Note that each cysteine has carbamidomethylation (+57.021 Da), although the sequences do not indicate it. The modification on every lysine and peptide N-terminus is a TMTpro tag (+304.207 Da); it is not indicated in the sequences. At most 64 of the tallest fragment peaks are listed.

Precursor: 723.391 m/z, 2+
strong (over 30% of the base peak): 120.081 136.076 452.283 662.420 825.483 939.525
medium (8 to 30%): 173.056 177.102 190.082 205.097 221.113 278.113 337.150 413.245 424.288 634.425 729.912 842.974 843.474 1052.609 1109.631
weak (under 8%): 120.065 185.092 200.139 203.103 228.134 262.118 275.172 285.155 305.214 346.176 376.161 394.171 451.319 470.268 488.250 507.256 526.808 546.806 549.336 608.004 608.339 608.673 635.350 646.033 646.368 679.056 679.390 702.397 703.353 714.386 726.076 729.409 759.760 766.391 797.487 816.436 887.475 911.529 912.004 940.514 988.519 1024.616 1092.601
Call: FPLYNLGFGN
Match probability: 0.99
Runners-up: nothing close
Theoretical neutral mass: 1444.7675 Da
Intensity explained: 77%
Backbone bonds with an ion: 8 of 9
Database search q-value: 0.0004
From protein: Inter-alpha-trypsin inhibitor heavy chain H3 (Itih3, Q61704)
Species: Mus musculus
Measured neutral mass: 1444.767 Da
Termini: one end was not made by the enzyme
Explained peaks:
| m/z | ion |
|---|---|
| 190.082 | y2 +GN |
| 337.150 | y3 +F |
| 394.171 | y4 +G |
| 507.256 | y5 +L |
| 452.283 | b1 +F |
| 549.336 | b2 +P |
| 662.420 | b3 +L |
| 825.483 | b4 +Y |
| 939.525 | b5 +N |
| 1052.609 | b6 +L |
| 1109.631 | b7 +G |
| 173.056 | y2-NH3 |
| 376.161 | y4-H2O |
| 1092.601 | b7-NH3 |
| 424.288 | a1 |
| 634.425 | a3 |
| 797.487 | a4 |
| 911.529 | a5 |
| 1024.616 | a6 |
| 714.386 | precursor-H2O²⁺ |
| 177.102 | int GF-CO |
| 200.139 | int NL-CO |
| 205.097 | int GF |
| 228.134 | int NL |
| 262.118 | int GFG |
| 278.113 | int YN |
| 285.155 | int NLG |
| 488.250 | int PLYN |
| 120.081 | F immonium |
| 136.076 | Y immonium |
| 305.214 | cleaved tag |

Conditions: Sample source (organism): Mus musculus. Experimental condition: extract: streptavidin-enriched biotinylated proteins; fraction: fraction 11. For digestion, trypsin was used. Fragmentation type: HCD.